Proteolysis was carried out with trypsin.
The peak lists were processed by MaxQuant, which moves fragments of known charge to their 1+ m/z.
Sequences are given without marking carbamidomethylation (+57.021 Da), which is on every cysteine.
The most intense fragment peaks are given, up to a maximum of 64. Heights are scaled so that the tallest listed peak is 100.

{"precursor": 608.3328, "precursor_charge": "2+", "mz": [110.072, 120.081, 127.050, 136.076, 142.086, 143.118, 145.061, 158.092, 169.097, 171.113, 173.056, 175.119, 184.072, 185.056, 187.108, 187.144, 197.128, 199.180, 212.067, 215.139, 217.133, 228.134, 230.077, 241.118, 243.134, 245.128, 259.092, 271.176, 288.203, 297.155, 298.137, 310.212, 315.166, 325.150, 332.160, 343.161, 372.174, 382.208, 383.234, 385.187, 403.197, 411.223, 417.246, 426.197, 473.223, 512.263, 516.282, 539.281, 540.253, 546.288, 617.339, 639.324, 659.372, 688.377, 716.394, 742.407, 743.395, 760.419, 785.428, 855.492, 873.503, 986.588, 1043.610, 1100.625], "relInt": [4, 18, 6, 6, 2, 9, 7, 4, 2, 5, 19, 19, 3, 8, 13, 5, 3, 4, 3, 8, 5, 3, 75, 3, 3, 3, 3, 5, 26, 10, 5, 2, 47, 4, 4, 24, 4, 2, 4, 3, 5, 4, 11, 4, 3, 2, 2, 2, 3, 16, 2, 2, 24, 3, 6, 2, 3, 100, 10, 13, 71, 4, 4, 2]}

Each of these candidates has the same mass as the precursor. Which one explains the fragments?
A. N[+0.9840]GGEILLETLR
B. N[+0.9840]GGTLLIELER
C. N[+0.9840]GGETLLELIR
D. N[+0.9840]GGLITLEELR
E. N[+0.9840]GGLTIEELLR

D
Matching b and y ions: 7 for A, 9 for B, 7 for C, 13 for D and 10 for E.

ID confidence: 99%
Marked peaks:
mz,ion
143.118,GL-CO internal
145.061,a2
158.092,y1-NH3
171.113,GL internal
173.056,b2
175.119,y1
187.144,IT-CO internal
197.128,IT-H2O internal
212.067,b3-H2O
215.139,IT internal
228.134,GGL internal
230.077,b3
243.134,LE internal
259.092,EE internal
271.176,y2-NH3
288.203,y2
315.166,a4
325.150,b4-H2O
343.161,b4
372.174,LEE internal
417.246,y3
473.223,TLEE internal
539.281,b6-H2O
546.288,y4
659.372,y5
742.407,y6-H2O
743.395,y6-NH3
760.419,y6
855.492,y7-H2O
873.503,y7
986.588,y8
1043.610,y9
1100.625,y10